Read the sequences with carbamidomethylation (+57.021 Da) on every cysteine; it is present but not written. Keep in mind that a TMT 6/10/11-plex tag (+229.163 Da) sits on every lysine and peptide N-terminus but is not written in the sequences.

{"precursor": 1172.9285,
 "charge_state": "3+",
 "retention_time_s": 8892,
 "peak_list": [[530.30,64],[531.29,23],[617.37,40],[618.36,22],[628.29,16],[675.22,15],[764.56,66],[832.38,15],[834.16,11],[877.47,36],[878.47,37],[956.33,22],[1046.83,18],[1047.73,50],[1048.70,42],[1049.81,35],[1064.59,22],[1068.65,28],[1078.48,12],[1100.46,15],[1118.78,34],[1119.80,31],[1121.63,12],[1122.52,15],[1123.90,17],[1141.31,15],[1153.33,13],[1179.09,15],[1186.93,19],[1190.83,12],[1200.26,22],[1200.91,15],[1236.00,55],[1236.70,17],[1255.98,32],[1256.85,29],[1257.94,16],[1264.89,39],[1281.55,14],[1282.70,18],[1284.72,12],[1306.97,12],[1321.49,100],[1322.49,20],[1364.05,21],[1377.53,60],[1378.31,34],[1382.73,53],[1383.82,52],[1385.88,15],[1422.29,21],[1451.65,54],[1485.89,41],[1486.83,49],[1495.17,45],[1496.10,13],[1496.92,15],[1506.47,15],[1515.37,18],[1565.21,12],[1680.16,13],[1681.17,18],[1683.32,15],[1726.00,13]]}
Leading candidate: CVGEGSNMGCTPEAIEVLQHAGLLFSPGK
Probability correct: 99%
Chemical formula: C146[13C]8H248N38[15N]2O47S3
Theoretical neutral mass: 3515.7617 Da
Backbone bonds with an ion: 13 of 28
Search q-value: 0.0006
Neutral mass: 3515.764 Da
Cleavage: one end was not made by the enzyme
Assigned peaks:
530.30	y3 +PGK
617.37	y4 +S
764.56	y5 +F
877.47	y6 +L
1047.73	y8 +GL
1118.78	y9 +A
1255.98	y10 +H
1496.92	y12 +LQ
675.22	b4
1064.59	b8
1121.63	b9 +G
1281.55	b10 +C
1382.73	b11 +T
1200.26	b20^2+
1236.00	b21^2+ +A
1377.53	b24^2+ +GLL
531.29	y3 M+1
1048.70	y8 M+1
1119.80	y9 M+1
1256.85	y10 M+1

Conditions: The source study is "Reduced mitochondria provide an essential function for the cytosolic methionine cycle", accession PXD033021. The sample comes from Paratrimastix pyriformis. Sample conditions: material: cells; tmt channels: differential centrifugation subcellular fractions (LOPIT). Cleavage enzyme: trypsin. Data were collected with CID fragmentation on Orbitrap Fusion. Low-resolution MS/MS; allow 0.5 m/z on fragment masses.